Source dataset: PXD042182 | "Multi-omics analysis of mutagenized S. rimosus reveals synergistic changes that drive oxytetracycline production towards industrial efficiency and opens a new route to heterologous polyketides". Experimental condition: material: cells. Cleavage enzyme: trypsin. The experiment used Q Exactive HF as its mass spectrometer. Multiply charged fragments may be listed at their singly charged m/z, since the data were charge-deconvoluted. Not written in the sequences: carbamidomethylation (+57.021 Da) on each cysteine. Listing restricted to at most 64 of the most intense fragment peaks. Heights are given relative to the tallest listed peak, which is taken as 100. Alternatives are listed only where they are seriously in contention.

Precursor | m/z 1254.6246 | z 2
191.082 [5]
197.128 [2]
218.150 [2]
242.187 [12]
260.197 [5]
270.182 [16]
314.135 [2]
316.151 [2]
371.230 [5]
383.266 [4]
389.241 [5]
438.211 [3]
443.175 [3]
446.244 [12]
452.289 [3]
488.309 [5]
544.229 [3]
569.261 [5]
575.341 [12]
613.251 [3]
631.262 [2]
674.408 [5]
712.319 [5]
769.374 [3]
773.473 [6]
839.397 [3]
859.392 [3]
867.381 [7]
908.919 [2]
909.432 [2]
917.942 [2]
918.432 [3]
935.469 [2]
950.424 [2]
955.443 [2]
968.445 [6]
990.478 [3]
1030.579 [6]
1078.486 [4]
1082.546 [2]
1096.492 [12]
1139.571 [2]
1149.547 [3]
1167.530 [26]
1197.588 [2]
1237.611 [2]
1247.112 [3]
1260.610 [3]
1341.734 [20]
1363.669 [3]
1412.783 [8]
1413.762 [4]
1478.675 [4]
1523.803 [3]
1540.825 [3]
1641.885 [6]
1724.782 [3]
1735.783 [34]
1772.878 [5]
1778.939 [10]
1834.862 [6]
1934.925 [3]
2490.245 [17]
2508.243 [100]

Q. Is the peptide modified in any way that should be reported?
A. No modifications to list.

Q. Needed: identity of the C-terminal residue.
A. That is lysine (K).

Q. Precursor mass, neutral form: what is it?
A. The calculation (m/z − 1.00728) × 2 returns 2507.235 Da.

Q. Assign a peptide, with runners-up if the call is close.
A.
  PDTETSVHTQAPVDAADVVSVELK [99%]

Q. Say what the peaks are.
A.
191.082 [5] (unassigned)
197.128 [2] (internal PV)
218.150 [2] (unassigned)
242.187 [12] (y2-H2O)
260.197 [5] (y2)
270.182 [16] (unassigned)
314.135 [2] (b3)
316.151 [2] (internal SVE)
371.230 [5] (y3-H2O)
383.266 [4] (unassigned)
389.241 [5] (y3)
438.211 [3] (internal HTQA)
443.175 [3] (b4)
446.244 [12] (unassigned)
452.289 [3] (unassigned)
488.309 [5] (y4)
544.229 [3] (b5)
569.261 [5] (internal PVDAAD)
575.341 [12] (y5)
613.251 [3] (b6-H2O)
631.262 [2] (b6)
674.408 [5] (y6)
712.319 [5] (b7-H2O)
769.374 [3] (unassigned)
773.473 [6] (y7)
839.397 [3] (a8)
859.392 [3] (b17-H2O 2+)
867.381 [7] (b8)
908.919 [2] (b18-H2O 2+)
909.432 [2] (unassigned)
917.942 [2] (b18 2+)
918.432 [3] (unassigned)
935.469 [2] (unassigned)
950.424 [2] (b9-H2O)
955.443 [2] (unassigned)
968.445 [6] (b9)
990.478 [3] (unassigned)
1030.579 [6] (y10)
1078.486 [4] (b10-H2O)
1082.546 [2] (unassigned)
1096.492 [12] (b10)
1139.571 [2] (y22-H2O 2+)
1149.547 [3] (unassigned)
1167.530 [26] (b11)
1197.588 [2] (y23-NH3 2+)
1237.611 [2] (unassigned)
1247.112 [3] (unassigned)
1260.610 [3] (unassigned)
1341.734 [20] (y13)
1363.669 [3] (b13)
1412.783 [8] (y14)
1413.762 [4] (unassigned)
1478.675 [4] (b14)
1523.803 [3] (y15-NH3)
1540.825 [3] (y15)
1641.885 [6] (y16)
1724.782 [3] (unassigned)
1735.783 [34] (b17)
1772.878 [5] (unassigned)
1778.939 [10] (y17)
1834.862 [6] (b18)
1934.925 [3] (unassigned)
2490.245 [17] (unassigned)
2508.243 [100] (precursor)

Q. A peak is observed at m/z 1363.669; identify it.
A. Peak m/z 1363.669 -> b13: the first 13 residues (PDTETSVHTQAPV), charge 1+.